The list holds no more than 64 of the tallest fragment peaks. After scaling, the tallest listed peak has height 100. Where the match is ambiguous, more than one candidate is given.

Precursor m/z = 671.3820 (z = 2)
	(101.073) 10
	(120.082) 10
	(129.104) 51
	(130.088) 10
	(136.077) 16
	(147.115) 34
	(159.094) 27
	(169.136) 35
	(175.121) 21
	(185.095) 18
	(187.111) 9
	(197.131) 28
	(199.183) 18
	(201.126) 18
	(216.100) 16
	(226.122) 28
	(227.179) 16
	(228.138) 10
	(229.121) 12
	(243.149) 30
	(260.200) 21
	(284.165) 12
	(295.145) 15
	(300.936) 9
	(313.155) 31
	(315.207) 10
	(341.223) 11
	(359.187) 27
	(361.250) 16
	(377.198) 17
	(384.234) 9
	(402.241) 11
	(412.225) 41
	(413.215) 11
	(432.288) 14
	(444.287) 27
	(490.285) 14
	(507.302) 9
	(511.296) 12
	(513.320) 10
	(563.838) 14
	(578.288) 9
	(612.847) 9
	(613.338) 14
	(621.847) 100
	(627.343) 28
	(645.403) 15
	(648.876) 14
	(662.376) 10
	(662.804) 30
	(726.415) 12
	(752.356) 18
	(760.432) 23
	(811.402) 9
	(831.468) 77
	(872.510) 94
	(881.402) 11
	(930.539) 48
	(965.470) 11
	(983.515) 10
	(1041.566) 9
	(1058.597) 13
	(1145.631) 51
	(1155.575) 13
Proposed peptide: VPSQVADNVATLK
Estimated confidence: 0.99
Elemental formula: C58H100N16O20 | Precursor error: +14.5 ppm | Explained intensity: 54% | Backbone bonds with an ion: 12 of 12
Peak identities:
y1 147.115
y2 260.200
y3 361.250
y4 432.288
y6 645.403
y7 760.432
y8 831.468
y9 930.539
y10 1058.597
y11 1145.631
y12++ 621.847
b2 197.131
b3 284.165
b4 412.225
b5 511.296
b8 811.402
y1-H2O 129.104
y1-NH3 130.088
y10-NH3 1041.566
y12-H2O++ 612.847
y12-NH3++ 613.338
a2 169.136
precursor-H2O++ 662.376
internal PS 185.095
internal SQ 216.100
internal QV 228.138
internal PSQ-H2O 295.145
internal PSQ 313.155
Imm-Q 101.073

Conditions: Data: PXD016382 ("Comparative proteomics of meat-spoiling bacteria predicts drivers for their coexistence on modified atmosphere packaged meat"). Sample details: material: bacterial cells; medium: meat simulation medium; time: exponential growth phase. Digestion enzyme: trypsin. Instrument used: Q Exactive HF-X. Fragmentation used: HCD.